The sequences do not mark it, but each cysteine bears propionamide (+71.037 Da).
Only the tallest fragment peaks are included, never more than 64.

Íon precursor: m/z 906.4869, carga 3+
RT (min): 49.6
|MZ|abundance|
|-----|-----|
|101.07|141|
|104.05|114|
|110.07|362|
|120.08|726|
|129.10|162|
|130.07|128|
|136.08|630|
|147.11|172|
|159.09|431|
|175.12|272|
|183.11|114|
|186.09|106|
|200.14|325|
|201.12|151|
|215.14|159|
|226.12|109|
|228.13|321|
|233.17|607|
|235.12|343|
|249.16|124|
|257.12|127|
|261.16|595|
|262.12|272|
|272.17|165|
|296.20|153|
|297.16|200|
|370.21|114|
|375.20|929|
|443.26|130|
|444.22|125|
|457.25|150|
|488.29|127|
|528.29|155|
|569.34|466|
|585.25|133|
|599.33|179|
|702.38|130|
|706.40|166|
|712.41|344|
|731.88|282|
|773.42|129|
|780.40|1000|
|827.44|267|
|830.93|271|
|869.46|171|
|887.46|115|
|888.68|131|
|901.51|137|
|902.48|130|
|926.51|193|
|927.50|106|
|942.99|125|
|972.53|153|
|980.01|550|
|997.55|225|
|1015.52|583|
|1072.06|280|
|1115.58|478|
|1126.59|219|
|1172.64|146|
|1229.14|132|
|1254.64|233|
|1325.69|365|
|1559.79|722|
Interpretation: LFNLSLAGQLTPHAQEAVDIAAGAGPR
Confidence: 0.99
PTMs: none
Elemental formula: C120H193N35O37
Theoretical neutral mass: 2716.4297 Da
Intensity explained: 75%
Bond coverage: 22 of 26
Observed mass: 2716.439 Da
Stretches of unproven order: L1-F2, G8-Q9, G23-G25
Ion assignments:
| m/z | ion |
|---|---|
| 175.12 | y1 |
| 272.17 | y2 |
| 457.25 | y5 |
| 528.29 | y6 |
| 599.33 | y7 |
| 712.41 | y8 |
| 827.44 | y9 |
| 926.51 | y10 |
| 997.55 | y11 |
| 1126.59 | y12 |
| 1254.64 | y13 |
| 1325.69 | y14 |
| 731.88 | y15^2+ |
| 1559.79 | y16 |
| 780.40 | y16^2+ |
| 830.93 | y17^2+ |
| 887.46 | y18^2+ |
| 980.01 | y20^2+ |
| 1015.52 | y21^2+ |
| 1072.06 | y22^2+ |
| 1115.58 | y23^2+ |
| 1229.14 | y25^2+ |
| 261.16 | b2 |
| 375.20 | b3 |
| 488.29 | b4 |
| 942.99 | y19-NH3^2+ |
| 927.50 | b9-NH3 |
| 233.17 | a2 |
| 183.11 | int. LS-H2O |
| 186.09 | int. GQ |
| 200.14 | int. NL-CO |
| 201.12 | int. LS |
| 215.14 | int. LT |
| 226.12 | int. AGP |
| 228.13 | int. NL |
| 235.12 | int. PH |
| 257.12 | int. AGQ |
| 262.12 | int. FN |
| 370.21 | int. LAGQ |
| 101.07 | Q immonium |
| 110.07 | H immonium |
| 120.08 | F immonium |

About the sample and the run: The digest was prepared with trypsin. The spectra were recorded on Q Exactive.